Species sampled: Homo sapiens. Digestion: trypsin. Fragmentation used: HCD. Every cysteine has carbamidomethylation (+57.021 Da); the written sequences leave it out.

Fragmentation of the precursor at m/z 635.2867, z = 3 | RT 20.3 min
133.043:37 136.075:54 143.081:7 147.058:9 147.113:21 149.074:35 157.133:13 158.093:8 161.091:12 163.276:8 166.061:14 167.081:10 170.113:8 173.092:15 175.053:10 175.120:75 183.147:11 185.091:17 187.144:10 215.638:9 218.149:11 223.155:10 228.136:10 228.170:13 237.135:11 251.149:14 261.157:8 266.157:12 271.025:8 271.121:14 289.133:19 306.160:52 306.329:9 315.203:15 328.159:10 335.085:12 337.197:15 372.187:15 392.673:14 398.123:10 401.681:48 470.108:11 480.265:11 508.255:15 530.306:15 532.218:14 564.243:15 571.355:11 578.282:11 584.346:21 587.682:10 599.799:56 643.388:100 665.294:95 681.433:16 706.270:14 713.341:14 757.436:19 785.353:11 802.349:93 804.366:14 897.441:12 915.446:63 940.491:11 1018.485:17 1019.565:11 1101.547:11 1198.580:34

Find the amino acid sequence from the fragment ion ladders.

Taking the precursor at m/z 635.2867 with its charge of 3+, we get a neutral mass of 1902.838 Da.

Reading the y ions from the C-terminus, with water plus a proton (19.018) as the start:
y1 175.120: +156.102 = R
y2 306.160: +131.040 = M
y4 564.243: +258.083 = a mass that would fit E + E
y5 665.294: +101.051 = T
y6 802.349: +137.055 = H
y7 915.446: +113.097 = L/I
y9 1101.547: +186.101 = a mass that would fit S + V
y10 1198.580: +97.033 = P
Last y ion to MH+: 705.27 = a stretch that the mass alone does not identify

For the b series, read from the N-terminus and start from a proton (1.007):
b? 175.053: +174.046 = a mass that would fit S + S
b? 335.085: +160.032 = C(+57.02)
b? 706.270: +371.185 = a stretch that the mass alone does not identify

Reading, N- to C-terminus: <174.046>C<371.185>P<186.101>LHT<258.083>MR (unresolved stretches are given as masses). L stands for leucine or isoleucine, which have the same mass.

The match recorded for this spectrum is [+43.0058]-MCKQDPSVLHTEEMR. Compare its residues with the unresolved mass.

Gap 174.046 -> [+43.0058]-M (174.046)
Gap 371.185 -> KQD (371.180)
Gap 186.101 -> SV (186.100)
Gap 258.083 -> EE (258.085)
Peptide mass: 1902.839 Da (calculated).

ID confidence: 0.99
Annotated peaks:
Imm-C(cam)	133.043
a1	147.058
y1-NH3	158.093
PS-H2O internal	167.081
b1	175.053
y1	175.120
PS internal	185.091
LH-CO internal	223.155
LH internal	251.149
y2-NH3	289.133
y2	306.160
b2	335.085
KQD internal	372.187
y6-H2O 2+	392.673
y6 2+	401.681
CKQD internal	532.218
y4	564.243
y10 2+	599.799
y5	665.294
b5	706.270
y6	802.349
y7-H2O	897.441
y7	915.446
y9	1101.547
y10	1198.580